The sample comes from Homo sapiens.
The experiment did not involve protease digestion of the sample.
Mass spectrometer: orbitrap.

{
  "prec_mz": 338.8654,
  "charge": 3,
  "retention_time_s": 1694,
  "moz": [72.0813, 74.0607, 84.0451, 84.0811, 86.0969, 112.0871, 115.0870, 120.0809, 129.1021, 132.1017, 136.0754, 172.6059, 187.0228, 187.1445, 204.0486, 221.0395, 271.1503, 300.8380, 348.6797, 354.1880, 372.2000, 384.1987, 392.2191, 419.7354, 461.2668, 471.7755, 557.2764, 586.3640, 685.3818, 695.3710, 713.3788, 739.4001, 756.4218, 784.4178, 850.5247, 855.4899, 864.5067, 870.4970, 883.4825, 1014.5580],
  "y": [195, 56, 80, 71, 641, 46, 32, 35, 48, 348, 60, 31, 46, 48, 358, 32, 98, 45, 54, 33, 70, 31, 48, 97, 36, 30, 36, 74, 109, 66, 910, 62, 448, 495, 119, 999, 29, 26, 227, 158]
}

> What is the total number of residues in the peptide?
A total of 9 residues.

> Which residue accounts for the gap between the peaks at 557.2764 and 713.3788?
The two peaks differ by 156.1024; this matches arginine (R), residue mass 156.1011.

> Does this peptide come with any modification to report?
No, there is none to report.

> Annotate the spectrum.
72.08	imm. V
74.06	imm. T
84.05	imm. Q-NH3
86.10	imm. L/I
112.09	imm. R-NH3
132.10	y1
271.15	b2
348.68	b6-NH3 2+
354.19	b3-H2O
372.20	b3
384.20	b7-NH3 2+
557.28	b5
586.36	y5
685.38	a6
695.37	b6-H2O
713.38	b6
756.42	a7
784.42	b7
855.49	a8
883.48	b8

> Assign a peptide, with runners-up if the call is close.
RNTGQRAVL (secure, 99%)

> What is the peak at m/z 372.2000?
The m/z 372.2000 peak is b3, meaning the first 3 residues (RNT), charge 1+.

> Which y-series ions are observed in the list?
y1 and y5.

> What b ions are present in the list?
b2, b3, b5, b6, b7 and b8.

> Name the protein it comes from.
Small ribosomal subunit protein uS2B (RPSA2, A0A8I5KQE6), residues 80 to 88; the same sequence is also encoded elsewhere (other genes: 1).